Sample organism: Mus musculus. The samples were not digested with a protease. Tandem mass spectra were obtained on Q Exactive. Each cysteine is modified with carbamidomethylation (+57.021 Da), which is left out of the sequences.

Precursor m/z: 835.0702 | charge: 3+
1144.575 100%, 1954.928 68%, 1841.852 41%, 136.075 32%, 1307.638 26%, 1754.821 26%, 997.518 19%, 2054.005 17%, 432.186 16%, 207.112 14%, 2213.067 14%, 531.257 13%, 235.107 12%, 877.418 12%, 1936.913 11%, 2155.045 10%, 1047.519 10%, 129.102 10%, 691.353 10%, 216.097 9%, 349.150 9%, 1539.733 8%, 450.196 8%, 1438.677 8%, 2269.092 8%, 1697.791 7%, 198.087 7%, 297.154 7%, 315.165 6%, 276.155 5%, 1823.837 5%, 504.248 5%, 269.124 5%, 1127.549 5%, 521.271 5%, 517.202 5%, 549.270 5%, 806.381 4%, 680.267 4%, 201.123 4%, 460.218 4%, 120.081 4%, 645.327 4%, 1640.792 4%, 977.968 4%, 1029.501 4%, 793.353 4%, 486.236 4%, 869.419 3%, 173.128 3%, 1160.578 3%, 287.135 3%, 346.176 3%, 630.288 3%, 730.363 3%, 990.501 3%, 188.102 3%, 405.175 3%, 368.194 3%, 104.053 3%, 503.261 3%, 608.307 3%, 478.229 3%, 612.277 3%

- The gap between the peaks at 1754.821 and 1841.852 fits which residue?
  A residue mass of 87.032, that of serine (S), matches the observed gap of 87.031.

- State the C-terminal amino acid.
  E (glutamate).

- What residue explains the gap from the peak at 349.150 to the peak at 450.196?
  Measured gap 101.046 versus residue mass 101.048: a match to threonine (T).

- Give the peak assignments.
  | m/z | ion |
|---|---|
| 276.155 | y2+ +KE |
| 691.353 | y5+ +RMQ |
| 806.381 | y6+ +D |
| 877.418 | y7+ +A |
| 990.501 | y8+ +I |
| 1047.519 | y9+ +G |
| 1144.575 | y10+ +P |
| 1307.638 | y11+ +Y |
| 1438.677 | y12+ +M |
| 1539.733 | y13+ +T |
| 1754.821 | y16+ +GGT |
| 1841.852 | y17+ +S |
| 1954.928 | y18+ +L |
| 977.968 | y18++ |
| 2054.005 | y19+ +V |
| 2155.045 | y20+ +T |
| 2269.092 | y21+ +N |
| 235.107 | b2+ +YA |
| 349.150 | b3+ +N |
| 450.196 | b4+ +T |
| 549.270 | b5+ +V |
| 1127.549 | y10-NH3+ |
| 1823.837 | y17-H2O+ |
| 1936.913 | y18-H2O+ |
| 432.186 | b4-H2O+ |
| 531.257 | b5-H2O+ |
| 645.327 | b6-NH3+ |
| 207.112 | a2+ |
| 521.271 | a5+ |
| 173.128 | internal TV-CO |
| 188.102 | internal NT-CO |
| 198.087 | internal NT-H2O |
| 201.123 | internal TV |
| 216.097 | internal NT |
| 269.124 | internal ANT-H2O |
| 287.135 | internal ANT |
| 297.154 | internal NTV-H2O |
| 315.165 | internal NTV |
| 104.053 | imm M |
| 136.075 | imm Y |

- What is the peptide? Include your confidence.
  YANTVLSGGTTMYPGIADRMQKE (0.99)